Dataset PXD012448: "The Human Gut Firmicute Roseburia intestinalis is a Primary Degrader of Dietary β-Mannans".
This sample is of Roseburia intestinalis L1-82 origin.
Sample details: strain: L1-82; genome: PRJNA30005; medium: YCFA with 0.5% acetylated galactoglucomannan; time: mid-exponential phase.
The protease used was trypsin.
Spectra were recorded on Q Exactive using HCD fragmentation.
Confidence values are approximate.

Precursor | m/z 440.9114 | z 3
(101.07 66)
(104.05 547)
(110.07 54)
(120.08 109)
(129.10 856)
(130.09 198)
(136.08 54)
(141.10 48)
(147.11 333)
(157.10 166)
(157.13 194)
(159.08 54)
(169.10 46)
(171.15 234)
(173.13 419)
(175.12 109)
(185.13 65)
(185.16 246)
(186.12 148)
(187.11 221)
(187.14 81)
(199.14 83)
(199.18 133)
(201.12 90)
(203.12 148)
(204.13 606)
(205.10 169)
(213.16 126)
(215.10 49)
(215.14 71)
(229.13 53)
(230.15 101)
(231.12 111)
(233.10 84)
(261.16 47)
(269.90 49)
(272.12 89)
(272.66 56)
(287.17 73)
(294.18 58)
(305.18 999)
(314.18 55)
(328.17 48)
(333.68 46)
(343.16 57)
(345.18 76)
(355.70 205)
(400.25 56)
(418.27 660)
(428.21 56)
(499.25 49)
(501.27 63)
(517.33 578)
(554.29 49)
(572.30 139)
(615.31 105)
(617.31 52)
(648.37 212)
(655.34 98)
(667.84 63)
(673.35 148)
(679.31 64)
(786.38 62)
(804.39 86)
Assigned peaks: 147.11 -> y1 +K, 204.13 -> y2 +G, 305.18 -> y3 +T, 418.27 -> y4 +I, 517.33 -> y5 +V, 648.37 -> y6 +M, 230.15 -> b2 +TK, 345.18 -> b3 +D, 501.27 -> b5 +VG, 572.30 -> b6 +A, 673.35 -> b7 +T, 804.39 -> b8 +M, 129.10 -> y1-H2O, 130.09 -> y1-NH3, 186.12 -> y2-H2O, 187.11 -> y2-NH3, 287.17 -> y3-H2O, 400.25 -> y4-H2O, 201.12 -> y4-NH3²⁺, 554.29 -> b6-H2O, 655.34 -> b7-H2O, 328.17 -> b7-H2O²⁺, 786.38 -> b8-H2O, 157.10 -> int. VG, 159.08 -> int. TG, 185.16 -> int. VI-CO, 187.14 -> int. IT-CO, 203.12 -> int. MV-CO, 205.10 -> int. TM-CO, 213.16 -> int. VI, 215.10 -> int. DV, 215.14 -> int. IT, 231.12 -> int. MV, 233.10 -> int. TM, 272.12 -> int. DVG, 343.16 -> int. DVGA, 104.05 -> imm. M
Leading candidate: TKDVGATMVITGK
Chance of being right: 0.99
Molecular formula: C56H101N15O19S
Precursor error: +0.4 ppm
Matched intensity: 75%
Source protein: Membrane-associated protease 1 (RIL182_02785, C7GEE9)
Taxon: Roseburia intestinalis
Measured neutral mass: 1319.712 Da